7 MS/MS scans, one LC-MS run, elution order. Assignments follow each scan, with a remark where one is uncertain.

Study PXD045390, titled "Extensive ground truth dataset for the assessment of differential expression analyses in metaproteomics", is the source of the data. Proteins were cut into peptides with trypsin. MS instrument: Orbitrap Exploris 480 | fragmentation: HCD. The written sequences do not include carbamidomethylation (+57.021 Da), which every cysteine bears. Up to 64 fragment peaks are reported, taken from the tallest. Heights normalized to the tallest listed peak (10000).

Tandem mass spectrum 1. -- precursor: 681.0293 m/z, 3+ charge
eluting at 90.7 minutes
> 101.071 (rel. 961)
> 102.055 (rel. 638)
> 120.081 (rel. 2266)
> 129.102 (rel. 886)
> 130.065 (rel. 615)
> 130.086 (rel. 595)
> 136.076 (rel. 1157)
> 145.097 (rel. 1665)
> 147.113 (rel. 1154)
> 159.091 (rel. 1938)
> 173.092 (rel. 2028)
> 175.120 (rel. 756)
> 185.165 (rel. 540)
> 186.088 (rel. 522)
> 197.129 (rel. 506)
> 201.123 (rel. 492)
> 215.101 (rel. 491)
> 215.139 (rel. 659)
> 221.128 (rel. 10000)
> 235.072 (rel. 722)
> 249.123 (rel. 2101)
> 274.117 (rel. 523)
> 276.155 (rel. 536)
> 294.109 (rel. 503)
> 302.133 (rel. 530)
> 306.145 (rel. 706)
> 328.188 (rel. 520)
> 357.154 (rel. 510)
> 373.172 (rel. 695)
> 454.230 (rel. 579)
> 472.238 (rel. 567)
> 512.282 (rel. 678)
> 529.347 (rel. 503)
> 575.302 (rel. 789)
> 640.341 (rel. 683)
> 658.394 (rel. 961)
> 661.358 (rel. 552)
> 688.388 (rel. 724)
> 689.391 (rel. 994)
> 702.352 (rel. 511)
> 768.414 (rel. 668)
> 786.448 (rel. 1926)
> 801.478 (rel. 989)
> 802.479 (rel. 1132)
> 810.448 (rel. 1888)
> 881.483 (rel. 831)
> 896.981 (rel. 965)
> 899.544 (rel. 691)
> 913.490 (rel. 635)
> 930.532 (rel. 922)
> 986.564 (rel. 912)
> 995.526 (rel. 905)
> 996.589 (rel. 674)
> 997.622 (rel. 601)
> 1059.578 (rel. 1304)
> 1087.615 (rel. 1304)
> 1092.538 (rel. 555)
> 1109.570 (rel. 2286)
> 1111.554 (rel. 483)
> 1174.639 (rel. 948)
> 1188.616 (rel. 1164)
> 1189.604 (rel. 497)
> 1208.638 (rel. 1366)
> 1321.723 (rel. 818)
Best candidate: TFGTVDVLVNNAGIQHVEK, probability 0.99
Elemental formula: C90H145N25O29 | Precursor mass error: +1.0 ppm | Share of listed intensity explained: 53%
Fragment assignments: imm(Q) 101.071; imm(E) 102.055; imm(F) 120.081; y1-H2O 129.102; y1-NH3 130.086; y1 147.113; internal NA 186.088; internal TV 201.123; internal VD 215.101; a2 221.128; b2 249.123; y2 276.155; b3 306.145; internal DVL 328.188; internal NNAG 357.154; internal GTVD 373.172; y4 512.282; y5 640.341; y12++ 661.358; b7-H2O 702.352; y14++ 768.414; y7 810.448; y8 881.483; y17++ 896.981; y9 995.526; y10-NH3 1092.538; y10 1109.570; y11 1208.638; y12 1321.723
Looks chimeric with: WSTSLQEALVAR, 2+, precursor 680.87. Ions: y1 175.120; b2 274.117; y5 529.347; y7 786.448; y9 986.564; y10 1087.615; y11 1174.639

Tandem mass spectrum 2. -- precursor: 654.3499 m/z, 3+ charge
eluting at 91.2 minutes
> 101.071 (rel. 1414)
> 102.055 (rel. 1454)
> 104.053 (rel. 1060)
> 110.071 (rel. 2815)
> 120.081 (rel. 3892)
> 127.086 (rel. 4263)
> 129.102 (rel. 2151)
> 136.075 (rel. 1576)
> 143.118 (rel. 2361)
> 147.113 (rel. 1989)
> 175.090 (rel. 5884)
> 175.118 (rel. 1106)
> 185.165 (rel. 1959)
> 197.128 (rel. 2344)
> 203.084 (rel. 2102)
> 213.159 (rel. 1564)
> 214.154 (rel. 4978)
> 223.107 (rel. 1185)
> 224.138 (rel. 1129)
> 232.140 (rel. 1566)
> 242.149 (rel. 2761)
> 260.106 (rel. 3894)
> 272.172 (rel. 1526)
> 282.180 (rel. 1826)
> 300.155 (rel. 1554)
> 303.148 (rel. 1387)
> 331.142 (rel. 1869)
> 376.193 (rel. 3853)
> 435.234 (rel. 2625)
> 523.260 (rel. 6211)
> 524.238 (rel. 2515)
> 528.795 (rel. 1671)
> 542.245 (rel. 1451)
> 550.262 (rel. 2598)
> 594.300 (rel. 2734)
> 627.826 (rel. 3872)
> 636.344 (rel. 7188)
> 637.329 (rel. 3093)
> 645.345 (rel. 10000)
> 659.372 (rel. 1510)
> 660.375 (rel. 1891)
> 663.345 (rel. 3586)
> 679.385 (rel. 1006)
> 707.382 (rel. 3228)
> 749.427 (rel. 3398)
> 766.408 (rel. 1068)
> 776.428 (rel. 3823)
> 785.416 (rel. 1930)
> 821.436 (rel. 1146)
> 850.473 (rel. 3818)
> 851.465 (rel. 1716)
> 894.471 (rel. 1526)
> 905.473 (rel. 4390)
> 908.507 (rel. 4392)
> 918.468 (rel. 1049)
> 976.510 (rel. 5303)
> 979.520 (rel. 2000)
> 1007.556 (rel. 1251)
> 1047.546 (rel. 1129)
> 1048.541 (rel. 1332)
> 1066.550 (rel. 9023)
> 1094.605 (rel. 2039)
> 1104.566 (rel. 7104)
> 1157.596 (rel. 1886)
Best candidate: HVAASGALPPGFAPVEIDGR, probability 0.90
Elemental formula: C88H137N25O26 | Precursor mass error: +5.7 ppm | Share of listed intensity explained: 19%
Fragment assignments: imm(E) 102.055; imm(H) 110.071; imm(F) 120.081; y1 175.118; y2 232.140; b6 523.260; b7 594.300; y12++ 627.826; b14++ 637.329; a8 679.385; b8 707.382; y7 785.416; y11 1157.596

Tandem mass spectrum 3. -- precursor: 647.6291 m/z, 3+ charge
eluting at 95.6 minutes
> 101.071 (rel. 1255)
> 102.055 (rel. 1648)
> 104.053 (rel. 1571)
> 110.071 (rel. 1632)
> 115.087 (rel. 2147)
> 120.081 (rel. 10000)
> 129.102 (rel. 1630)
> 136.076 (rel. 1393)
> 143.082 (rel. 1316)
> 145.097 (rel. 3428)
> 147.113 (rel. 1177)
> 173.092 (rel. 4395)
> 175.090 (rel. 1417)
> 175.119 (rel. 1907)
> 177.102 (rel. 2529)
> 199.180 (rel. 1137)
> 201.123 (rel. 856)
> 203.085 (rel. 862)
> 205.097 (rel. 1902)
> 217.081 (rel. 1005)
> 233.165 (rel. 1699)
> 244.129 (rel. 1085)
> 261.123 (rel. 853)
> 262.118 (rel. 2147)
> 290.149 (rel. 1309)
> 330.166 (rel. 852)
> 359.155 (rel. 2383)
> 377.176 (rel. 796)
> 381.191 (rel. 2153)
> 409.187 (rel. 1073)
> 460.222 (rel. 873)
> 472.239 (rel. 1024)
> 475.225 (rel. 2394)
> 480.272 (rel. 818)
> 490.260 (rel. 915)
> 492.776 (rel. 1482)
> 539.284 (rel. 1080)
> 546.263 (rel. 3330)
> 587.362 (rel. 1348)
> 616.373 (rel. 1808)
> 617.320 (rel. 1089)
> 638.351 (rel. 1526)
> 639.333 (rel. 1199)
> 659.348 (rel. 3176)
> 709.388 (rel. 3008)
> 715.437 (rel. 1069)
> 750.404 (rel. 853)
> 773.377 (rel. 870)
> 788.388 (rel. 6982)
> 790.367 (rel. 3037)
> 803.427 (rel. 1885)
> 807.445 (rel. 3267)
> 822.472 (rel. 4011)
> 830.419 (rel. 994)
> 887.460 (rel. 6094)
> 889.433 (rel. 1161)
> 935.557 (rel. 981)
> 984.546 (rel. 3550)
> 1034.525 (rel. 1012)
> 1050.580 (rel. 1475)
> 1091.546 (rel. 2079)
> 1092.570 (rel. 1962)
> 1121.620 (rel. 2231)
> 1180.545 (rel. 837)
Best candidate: EADCIFQSTVGNELSDR, probability 0.90
Elemental formula: C79H125N23O32S | Precursor mass error: +3.8 ppm | Share of listed intensity explained: 21%
Fragment assignments: imm(Q) 101.071; a1 102.055; imm(F) 120.081; a2 173.092; y1 175.119; y2 290.149; y3 377.176; y4 490.260; y7 790.367; y8 889.433
Looks chimeric with: TAADILAVYTGAK, 2+, precursor 647.36. Ions: y1 147.113; b3 244.129; b4 359.155; b5 472.239; y5 539.284; y6 638.351; y7 709.388; y8 822.472; y9 935.557; y10 1050.580; y11 1121.620

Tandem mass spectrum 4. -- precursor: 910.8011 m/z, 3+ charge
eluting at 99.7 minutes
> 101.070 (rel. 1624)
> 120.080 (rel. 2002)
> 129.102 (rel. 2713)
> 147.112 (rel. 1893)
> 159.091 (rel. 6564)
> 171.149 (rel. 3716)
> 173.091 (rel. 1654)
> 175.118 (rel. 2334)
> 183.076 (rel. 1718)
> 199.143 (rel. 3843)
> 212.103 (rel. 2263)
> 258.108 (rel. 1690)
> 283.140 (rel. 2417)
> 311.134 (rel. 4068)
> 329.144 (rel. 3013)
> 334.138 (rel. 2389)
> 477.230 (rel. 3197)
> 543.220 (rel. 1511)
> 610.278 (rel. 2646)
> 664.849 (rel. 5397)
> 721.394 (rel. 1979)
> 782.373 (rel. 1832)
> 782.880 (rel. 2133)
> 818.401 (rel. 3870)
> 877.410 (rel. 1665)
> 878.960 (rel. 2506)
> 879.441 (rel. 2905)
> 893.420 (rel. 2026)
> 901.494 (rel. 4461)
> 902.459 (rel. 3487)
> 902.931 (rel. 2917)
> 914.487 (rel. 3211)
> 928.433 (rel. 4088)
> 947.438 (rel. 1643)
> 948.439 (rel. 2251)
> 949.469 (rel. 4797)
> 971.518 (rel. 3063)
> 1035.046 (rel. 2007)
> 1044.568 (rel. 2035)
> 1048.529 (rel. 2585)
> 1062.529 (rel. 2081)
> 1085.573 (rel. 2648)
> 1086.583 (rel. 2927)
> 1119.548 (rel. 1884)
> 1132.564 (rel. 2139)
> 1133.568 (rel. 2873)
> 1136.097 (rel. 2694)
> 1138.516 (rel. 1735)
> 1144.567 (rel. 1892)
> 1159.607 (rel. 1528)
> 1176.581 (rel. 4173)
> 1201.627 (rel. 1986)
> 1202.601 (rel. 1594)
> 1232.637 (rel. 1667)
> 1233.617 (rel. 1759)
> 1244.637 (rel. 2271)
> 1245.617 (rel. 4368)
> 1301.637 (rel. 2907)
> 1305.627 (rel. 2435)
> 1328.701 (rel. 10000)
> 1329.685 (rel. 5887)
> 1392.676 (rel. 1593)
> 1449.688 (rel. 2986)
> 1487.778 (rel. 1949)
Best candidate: EAGAMTTQISGEIIPSDKPGTLAMGVR, probability 0.45; else EAGAMTTQISGEIIPSDKPGTIAMGVR, probability 0.45
The I/L forms fit the peaks equally well.
Fragment assignments (first sequence): imm(Q) 101.070; a2 173.091; y1 175.118; b2-H2O 183.076; b3 258.108; b4-H2O 311.134; b4 329.144; b6-H2O 543.220; y13++ 664.849; y14++ 721.394; y9 901.494; y18++ 914.487; y20++ 1035.046; y21++ 1085.573; y22++ 1136.097; y23++ 1201.627; y13 1328.701

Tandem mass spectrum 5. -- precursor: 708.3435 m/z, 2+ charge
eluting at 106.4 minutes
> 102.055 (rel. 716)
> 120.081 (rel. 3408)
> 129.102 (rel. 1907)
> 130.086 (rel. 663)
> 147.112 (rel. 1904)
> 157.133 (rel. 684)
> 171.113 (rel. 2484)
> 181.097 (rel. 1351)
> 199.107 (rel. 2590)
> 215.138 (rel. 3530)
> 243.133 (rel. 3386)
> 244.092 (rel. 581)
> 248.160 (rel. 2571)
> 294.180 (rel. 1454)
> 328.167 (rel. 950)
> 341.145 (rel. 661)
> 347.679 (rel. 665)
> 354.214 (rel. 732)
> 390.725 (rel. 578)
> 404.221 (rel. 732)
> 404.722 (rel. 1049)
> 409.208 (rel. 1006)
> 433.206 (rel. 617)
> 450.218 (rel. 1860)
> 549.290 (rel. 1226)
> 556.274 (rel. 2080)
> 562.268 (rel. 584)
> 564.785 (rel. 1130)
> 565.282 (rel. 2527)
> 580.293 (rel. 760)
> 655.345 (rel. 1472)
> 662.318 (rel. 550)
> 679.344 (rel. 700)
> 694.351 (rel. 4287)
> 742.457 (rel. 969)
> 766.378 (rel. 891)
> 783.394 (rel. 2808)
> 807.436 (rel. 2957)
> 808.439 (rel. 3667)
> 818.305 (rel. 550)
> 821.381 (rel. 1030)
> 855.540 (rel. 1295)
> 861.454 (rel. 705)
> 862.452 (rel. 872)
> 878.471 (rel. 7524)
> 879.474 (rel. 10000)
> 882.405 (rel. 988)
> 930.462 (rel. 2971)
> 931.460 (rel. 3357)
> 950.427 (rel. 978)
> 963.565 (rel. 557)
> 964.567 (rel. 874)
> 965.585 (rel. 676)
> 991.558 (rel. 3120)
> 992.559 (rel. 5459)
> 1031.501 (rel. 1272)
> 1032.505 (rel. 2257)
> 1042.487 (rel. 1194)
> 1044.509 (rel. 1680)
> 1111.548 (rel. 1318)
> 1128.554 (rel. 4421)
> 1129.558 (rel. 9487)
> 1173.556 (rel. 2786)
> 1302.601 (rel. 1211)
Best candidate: IEENFQVFDFK, probability 0.99
Elemental formula: C67H94N14O20 | Precursor mass error: -3.1 ppm | Share of listed intensity explained: 29%
Fragment assignments: imm(E) 102.055; imm(F) 120.081; y1-H2O 129.102; y1-NH3 130.086; y1 147.112; a2 215.138; b2 243.133; y2 294.180; y3 409.208; y4 556.274; y5 655.345; y6-NH3 766.378; y6 783.394; y7 930.462; y7 isotope 931.460; y8 1044.509; y9 1173.556; y10 1302.601
Looks chimeric with: KGPAPENLAIPTFSFVSDTK, 3+, precursor 707.04. Ions: y2 248.160; b4 354.214; y4 450.218; y5 549.290; b7 694.351; b8 807.436; b9 878.471; b10 991.558; y9 1031.501; y10 1128.554

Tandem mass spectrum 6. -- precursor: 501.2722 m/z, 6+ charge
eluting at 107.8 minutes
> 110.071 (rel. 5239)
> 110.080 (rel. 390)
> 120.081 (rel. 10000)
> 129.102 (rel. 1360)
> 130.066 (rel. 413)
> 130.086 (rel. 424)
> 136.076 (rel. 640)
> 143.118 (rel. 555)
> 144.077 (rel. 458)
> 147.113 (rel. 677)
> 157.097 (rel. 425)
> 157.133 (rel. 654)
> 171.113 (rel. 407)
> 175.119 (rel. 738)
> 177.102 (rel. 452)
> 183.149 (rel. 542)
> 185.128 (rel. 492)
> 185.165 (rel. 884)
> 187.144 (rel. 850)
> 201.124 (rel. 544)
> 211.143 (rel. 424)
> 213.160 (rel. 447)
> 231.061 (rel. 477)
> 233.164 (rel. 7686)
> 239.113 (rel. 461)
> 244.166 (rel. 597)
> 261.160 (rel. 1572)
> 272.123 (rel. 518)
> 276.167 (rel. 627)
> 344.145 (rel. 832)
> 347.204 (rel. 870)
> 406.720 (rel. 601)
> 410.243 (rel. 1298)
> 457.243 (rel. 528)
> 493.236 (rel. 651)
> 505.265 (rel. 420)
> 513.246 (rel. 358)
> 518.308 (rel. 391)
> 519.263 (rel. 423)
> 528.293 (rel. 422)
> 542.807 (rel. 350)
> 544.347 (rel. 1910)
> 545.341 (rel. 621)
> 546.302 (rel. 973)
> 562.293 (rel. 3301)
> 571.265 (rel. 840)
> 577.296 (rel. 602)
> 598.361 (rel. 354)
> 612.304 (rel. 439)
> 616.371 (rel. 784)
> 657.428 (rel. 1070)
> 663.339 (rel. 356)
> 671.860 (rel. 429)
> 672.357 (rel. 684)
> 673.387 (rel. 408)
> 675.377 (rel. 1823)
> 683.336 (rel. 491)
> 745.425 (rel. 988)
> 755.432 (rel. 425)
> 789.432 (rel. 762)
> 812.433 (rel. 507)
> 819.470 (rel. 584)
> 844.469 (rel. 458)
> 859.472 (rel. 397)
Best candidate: FLPPITHPDAAHLHLTGTGLTHLGSAATR, probability 0.90
Elemental formula: C135H212N40O38 | Precursor mass error: +0.3 ppm | Share of listed intensity explained: 60%
Fragment assignments: imm(H) 110.071; imm(F) 120.081; internal GL-CO 143.118; internal GL 171.113; y1 175.119; internal LP-CO 183.149; internal LP 211.143; a2 233.164; internal TH 239.113; b2 261.160; y2 276.167; y3 347.204; y8++ 406.720; y9++ 457.243; y5 505.265; internal PPITH 546.302; y6 562.293; y14-NH3++ 663.339; y14++ 671.860; y14++ isotope 672.357; y7 675.377; y8 812.433; y17-H2O++ 844.469

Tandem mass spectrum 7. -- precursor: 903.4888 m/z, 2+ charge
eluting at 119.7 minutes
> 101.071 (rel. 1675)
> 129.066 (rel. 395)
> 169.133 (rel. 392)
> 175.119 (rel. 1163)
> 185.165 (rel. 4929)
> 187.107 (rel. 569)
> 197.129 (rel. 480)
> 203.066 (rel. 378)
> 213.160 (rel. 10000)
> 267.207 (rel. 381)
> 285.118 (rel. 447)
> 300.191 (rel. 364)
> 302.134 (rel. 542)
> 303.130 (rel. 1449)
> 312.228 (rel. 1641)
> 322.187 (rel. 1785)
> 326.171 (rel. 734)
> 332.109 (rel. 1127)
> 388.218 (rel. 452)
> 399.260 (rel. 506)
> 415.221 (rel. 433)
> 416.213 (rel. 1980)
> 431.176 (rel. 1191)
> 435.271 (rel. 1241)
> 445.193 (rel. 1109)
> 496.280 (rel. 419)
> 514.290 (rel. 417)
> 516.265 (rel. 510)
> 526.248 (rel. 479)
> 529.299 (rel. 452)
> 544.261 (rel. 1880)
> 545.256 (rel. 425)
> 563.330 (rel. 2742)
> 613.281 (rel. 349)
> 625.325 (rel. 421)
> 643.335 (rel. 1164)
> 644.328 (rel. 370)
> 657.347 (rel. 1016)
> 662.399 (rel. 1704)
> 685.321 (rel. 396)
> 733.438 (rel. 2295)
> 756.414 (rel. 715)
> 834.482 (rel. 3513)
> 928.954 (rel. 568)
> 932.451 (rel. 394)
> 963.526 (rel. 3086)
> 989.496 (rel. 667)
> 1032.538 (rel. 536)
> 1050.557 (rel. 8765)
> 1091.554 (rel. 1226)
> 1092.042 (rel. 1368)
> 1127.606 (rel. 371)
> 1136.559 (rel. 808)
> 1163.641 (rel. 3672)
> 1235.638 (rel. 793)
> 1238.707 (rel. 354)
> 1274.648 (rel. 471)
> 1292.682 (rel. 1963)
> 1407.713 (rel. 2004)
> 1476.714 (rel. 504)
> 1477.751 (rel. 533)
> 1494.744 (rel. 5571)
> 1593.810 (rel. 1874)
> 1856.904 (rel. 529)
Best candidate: VLVSDELSETAVQIFR, probability 0.99
Elemental formula: C80H132N20O27 | Precursor mass error: +3.3 ppm | Share of listed intensity explained: 77%
Fragment assignments: imm(Q) 101.071; y1 175.119; a2 185.165; internal VS 187.107; internal SD 203.066; b2 213.160; internal LVS 300.191; internal VSD 302.134; b3 312.228; y2 322.187; internal SDE 332.109; b4 399.260; internal LVSD 415.221; internal VSDE 431.176; y3 435.271; internal SDEL 445.193; b5-H2O 496.280; b5 514.290; y4 563.330; b6-H2O 625.325; b6 643.335; y5 662.399; y6 733.438; b7 756.414; y7 834.482; y8 963.526; y9-H2O 1032.538; y9 1050.557; y10 1163.641; y11 1292.682; y12 1407.713; y13 1494.744; y14 1593.810
Looks chimeric with: SSQIIPVEPFDYVVFGGSGDLAERK, 3+, precursor 904.13. Ions: b3 303.130; b4 416.213; b5 529.299; y10 989.496; y12 1235.638